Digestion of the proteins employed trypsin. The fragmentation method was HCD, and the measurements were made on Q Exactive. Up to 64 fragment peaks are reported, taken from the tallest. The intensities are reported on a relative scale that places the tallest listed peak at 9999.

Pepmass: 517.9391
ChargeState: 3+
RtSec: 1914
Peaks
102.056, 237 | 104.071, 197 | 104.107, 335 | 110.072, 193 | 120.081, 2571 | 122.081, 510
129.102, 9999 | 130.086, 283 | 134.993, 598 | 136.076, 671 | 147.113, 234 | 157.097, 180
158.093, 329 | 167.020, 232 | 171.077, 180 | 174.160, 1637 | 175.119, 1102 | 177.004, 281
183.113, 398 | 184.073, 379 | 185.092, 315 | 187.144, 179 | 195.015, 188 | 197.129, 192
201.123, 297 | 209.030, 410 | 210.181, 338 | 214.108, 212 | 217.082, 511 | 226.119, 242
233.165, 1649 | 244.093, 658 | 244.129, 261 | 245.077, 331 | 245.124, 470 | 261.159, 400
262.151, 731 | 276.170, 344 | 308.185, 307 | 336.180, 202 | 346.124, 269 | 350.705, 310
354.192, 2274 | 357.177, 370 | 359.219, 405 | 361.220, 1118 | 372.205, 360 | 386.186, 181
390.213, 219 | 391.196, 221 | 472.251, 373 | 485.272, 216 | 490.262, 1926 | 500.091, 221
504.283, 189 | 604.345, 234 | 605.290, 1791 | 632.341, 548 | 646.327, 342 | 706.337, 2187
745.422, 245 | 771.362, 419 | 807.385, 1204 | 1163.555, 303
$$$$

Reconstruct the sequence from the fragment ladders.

With a charge of 3+, the precursor at m/z 517.9391 amounts to 1550.795 Da as a neutral molecule.

y fragments, read from the C-terminus, starting with one water and one proton (19.018):
y1 175.119: +156.101 = R
y2 262.151: +87.032 = S
y3 361.220: +99.069 = V
y4 490.262: +129.042 = E
y5 605.290: +115.028 = D
y6 706.337: +101.047 = T
y7 807.385: +101.048 = T
y? 1163.555: +356.170 = a gap that this step does not resolve
Interval from the last y ion to the full peptide (MH+): 388.25 = a gap that this step does not resolve

b ladder, read from the N-terminal end, beginning with a proton (1.007):
b2 261.159: +260.152 = a gap that could be F + L/I
b4 504.283: +243.124 = a gap that could be D + K, or R + S
b5 632.341: +128.058 = Q
b6 745.422: +113.081 = L/I

Given the precursor mass, the b ion at 261.159 and the y ion at 1163.555 break bonds that are 128.10 apart: K
Given the precursor mass, the b ion at 504.283 and the y ion at 1163.555 break bonds that are 115.03 apart: D

That gives [gap 260.152]KDQLTTDEVSR; these steps do not settle the rest. Mass does not tell L from I, so L stands for either.

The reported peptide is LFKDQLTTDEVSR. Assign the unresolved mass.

Gap 260.152 -> LF (260.152)
Total: 1550.794 Da calculated, 1550.795 Da from the precursor.

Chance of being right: 99%
Fragment assignments: 102.06 -> immonium E | 120.08 -> immonium F | 158.09 -> y1-NH3 | 175.12 -> y1 | 233.17 -> a2 | 244.13 -> b4-NH3++ | 245.12 -> y2-NH3 | 261.16 -> b2 | 262.15 -> y2 | 346.12 -> TDE internal | 357.18 -> DQL internal | 361.22 -> y3 | 391.20 -> FKD internal | 472.25 -> y4-H2O | 485.27 -> KDQL internal | 490.26 -> y4 | 504.28 -> b4 | 604.35 -> a5 | 605.29 -> y5 | 632.34 -> b5 | 646.33 -> y11++ | 706.34 -> y6 | 745.42 -> b6 | 807.39 -> y7 | 1163.56 -> y10